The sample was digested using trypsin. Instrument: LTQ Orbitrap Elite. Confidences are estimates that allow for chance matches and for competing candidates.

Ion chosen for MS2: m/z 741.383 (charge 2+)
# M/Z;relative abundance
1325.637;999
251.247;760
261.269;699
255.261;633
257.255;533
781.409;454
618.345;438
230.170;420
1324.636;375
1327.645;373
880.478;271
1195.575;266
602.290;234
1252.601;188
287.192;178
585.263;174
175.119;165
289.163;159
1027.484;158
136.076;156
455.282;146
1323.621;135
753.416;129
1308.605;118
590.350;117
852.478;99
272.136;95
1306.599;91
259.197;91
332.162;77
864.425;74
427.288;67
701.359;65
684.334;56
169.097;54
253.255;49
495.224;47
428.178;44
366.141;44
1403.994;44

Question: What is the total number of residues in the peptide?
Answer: Residues: 11.

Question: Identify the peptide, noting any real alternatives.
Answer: [TMT6plex]-GPAYYVPSENR
Reliability: 0.99
Lower-ranked matches: none close

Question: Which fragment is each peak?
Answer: 175.119 y1 | 289.163 y2 | 602.290 y5 | 701.359 y6 | 864.425 y7 | 1027.484 y8 | 1195.575 y10 | 287.192 b1 | 455.282 b3 | 618.345 b4 | 781.409 b5 | 880.478 b6 | 272.136 y2-17 | 585.263 y5-17 | 684.334 y6-17 | 259.197 a1 | 427.288 a3 | 590.350 a4 | 753.416 a5 | 852.478 a6 | 332.162 internal-PAY | 428.178 internal-PSEN | 495.224 internal-PAYY | 136.076 Y immonium | 230.170 intact tag